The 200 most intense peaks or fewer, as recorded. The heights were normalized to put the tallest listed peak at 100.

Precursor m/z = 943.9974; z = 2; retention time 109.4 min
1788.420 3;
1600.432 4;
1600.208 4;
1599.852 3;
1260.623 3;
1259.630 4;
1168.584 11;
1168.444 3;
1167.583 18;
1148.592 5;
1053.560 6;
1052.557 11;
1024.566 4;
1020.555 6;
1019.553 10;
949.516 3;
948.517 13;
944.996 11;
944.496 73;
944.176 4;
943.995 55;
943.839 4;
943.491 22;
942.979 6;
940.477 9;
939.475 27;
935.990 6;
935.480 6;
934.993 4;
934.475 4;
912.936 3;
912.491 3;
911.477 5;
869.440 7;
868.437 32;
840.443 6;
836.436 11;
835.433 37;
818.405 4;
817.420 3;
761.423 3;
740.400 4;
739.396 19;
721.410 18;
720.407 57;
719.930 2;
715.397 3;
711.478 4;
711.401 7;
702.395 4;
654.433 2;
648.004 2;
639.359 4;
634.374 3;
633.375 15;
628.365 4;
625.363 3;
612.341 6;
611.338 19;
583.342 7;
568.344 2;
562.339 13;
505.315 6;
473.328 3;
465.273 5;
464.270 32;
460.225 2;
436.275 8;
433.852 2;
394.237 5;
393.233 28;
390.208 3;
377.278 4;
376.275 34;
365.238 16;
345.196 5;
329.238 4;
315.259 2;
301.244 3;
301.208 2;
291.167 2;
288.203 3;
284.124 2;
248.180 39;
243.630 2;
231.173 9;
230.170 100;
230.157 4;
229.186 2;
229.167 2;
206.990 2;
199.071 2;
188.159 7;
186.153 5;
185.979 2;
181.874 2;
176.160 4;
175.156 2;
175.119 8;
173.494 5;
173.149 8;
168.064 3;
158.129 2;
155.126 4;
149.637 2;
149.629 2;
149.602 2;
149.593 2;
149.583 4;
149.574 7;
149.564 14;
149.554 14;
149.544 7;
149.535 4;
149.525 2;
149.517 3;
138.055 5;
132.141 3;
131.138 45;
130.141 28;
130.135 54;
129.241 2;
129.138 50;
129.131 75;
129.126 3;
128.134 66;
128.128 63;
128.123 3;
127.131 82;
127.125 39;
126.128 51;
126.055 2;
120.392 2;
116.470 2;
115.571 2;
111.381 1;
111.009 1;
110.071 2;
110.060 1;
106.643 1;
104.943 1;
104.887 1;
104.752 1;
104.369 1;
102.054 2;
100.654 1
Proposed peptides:
- [TMT6plex]-YAFQEALN[Deamidated]SAGEK[TMT6plex] | high, 99%
PTMs: a TMT 6/10/11-plex tag on the N-terminus, deamidation on N8 and a TMT 6/10/11-plex tag on K13
Chemical formula: C79[13C]8H133N17[15N]2O27
Error: -1.3 ppm
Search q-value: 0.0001
Order taken from the database: none
Peak labels: 230.170 = tag ion | 127.131 = reporter ion | 129.131 = reporter ion | 944.496 = parent^2 isotope | 128.134 = reporter ion | 128.128 = reporter ion | 720.407 = y5 | 943.995 = parent^2 | 130.135 = reporter ion | 126.128 = reporter ion | 129.138 = reporter ion | 131.138 = reporter ion | 127.125 = reporter ion | 835.433 = y6 | 376.275 = y1 | 868.437 = b5 | 464.270 = b2 | 393.233 = b1 | 130.141 = reporter ion | 939.475 = b6 | 611.338 = b3 | 739.396 = b4 | 1167.583 = b8 | 721.410 = y5 isotope | 365.238 = a1 | 633.375 = y4 | 948.517 = y7 | 562.339 = y3 | 944.996 = parent^2 2nd isotope | 836.436 = y6 isotope | 1052.557 = b7 | 1168.584 = b8 isotope | 1019.553 = y8 | 940.477 = b6 isotope | 231.173 = tag ion isotope | 436.275 = a2 | 869.440 = b5 isotope | 583.342 = a3 | 711.401 = a4 | 840.443 = a5 | 935.480 = parent-NH3^2 | 612.341 = b3 isotope | 505.315 = y2 | 935.990 = parent-NH3^2 isotope | 1053.560 = b7 isotope | 1020.555 = y8 isotope | 394.237 = b1 isotope | 465.273 = b2 isotope | 1148.592 = y9 | 911.477 = a6 | 1024.566 = a7 | 934.993 = parent-H2O^2 | 377.278 = y1 isotope | 740.400 = b4 isotope | 818.405 = y6-NH3 | 1259.630 = y10-NH3 | 702.395 = y5-H2O | 128.123 = reporter ion | 949.516 = y7 isotope | 1260.623 = y10-NH3 isotope | 817.420 = y6-H2O | 634.374 = y4 isotope | 132.141 = reporter ion isotope | 129.126 = reporter ion | 102.054 = imm E

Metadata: Origin (species): Sus scrofa domesticus. Sample conditions: strain: Large White; material: myocardial tissue. The digestion used trypsin. Instrument: Orbitrap Fusion (fragmentation by HCD).